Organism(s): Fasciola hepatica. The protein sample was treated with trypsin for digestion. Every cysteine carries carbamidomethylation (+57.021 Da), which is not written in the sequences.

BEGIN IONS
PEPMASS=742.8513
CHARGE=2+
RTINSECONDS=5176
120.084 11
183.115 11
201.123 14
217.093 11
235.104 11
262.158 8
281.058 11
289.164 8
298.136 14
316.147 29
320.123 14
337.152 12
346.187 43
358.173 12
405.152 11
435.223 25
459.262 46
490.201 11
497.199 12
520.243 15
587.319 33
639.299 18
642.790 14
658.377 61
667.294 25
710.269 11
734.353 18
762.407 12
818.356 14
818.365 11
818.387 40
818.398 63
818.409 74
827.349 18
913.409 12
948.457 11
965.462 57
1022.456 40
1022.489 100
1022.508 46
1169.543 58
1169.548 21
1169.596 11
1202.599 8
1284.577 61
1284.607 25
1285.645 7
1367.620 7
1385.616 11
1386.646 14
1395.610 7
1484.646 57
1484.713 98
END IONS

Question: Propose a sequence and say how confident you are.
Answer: VTDFGFCAQLGNR (very high)

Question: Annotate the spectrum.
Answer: 183.115: b2-H2O | 201.123: b2 | 289.164: y2 | 298.136: b3-H2O | 316.147: b3 | 320.123: internal DFG | 346.187: y3 | 459.262: y4 | 520.243: b5 | 587.319: y5 | 642.790: y11++ | 818.398: y7 | 827.349: b7 | 965.462: y8 | 1022.489: y9 | 1169.548: y10 | 1284.577: y11 | 1367.620: y12-H2O | 1385.616: y12

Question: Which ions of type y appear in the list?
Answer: y2, y3, y4, y5, y7, y8, y9, y10, y11 and y12.